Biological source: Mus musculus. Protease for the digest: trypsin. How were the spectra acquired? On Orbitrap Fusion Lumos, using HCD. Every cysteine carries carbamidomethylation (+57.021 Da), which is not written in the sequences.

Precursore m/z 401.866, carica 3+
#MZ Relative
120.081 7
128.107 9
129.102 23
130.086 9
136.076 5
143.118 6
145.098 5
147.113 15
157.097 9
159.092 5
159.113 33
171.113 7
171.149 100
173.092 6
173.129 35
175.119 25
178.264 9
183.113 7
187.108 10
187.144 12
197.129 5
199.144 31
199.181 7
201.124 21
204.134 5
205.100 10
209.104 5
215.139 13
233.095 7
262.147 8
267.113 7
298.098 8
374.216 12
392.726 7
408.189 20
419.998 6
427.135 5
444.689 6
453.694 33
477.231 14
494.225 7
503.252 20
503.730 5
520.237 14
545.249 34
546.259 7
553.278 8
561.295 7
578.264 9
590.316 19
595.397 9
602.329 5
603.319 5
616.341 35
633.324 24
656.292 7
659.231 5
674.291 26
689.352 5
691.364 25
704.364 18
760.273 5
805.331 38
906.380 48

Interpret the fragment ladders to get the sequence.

In neutral form, the 3+ precursor at m/z 401.866 has a mass of 1202.576 Da.

y fragments, read from the C-terminus, starting with one water and one proton (19.018):
y1 147.113: +128.095 = K
y3 408.189: +261.076 = maybe C(+57.02) + T, or M(+15.99) + N; order not shown
y4 545.249: +137.060 = H
y5 674.291: +129.042 = E
y6 805.331: +131.040 = M
y7 906.380: +101.049 = T
Beyond the last y ion, up to the whole peptide (MH+): 297.20 = a gap that this step does not resolve

Partial sequence: [297.20]TMEH[261.076]K.

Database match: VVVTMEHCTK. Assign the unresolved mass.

297.20 Da is VVV, whose residues add up to 297.205.
261.076 Da is C[Carbamidomethyl]T, whose residues add up to 261.078.
The peptide's calculated mass is 1202.579 Da.

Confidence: 0.99
Interpreted peaks: 147.113 [y1], 408.189 [y3], 545.249 [y4], 674.291 [y5], 805.331 [y6], 906.380 [y7], 453.694 [y7++], 199.144 [b2], 129.102 [y1-H2O], 130.086 [y1-NH3], 444.689 [y7-H2O++], 494.225 [y8-H2O++], 520.237 [b9-H2O++], 171.149 [a2], 173.129 [internal VT-CO], 183.113 [internal VT-H2O], 201.124 [internal VT], 205.100 [internal TM-CO], 233.095 [internal TM], 298.098 [internal HC], 427.135 [internal EHC]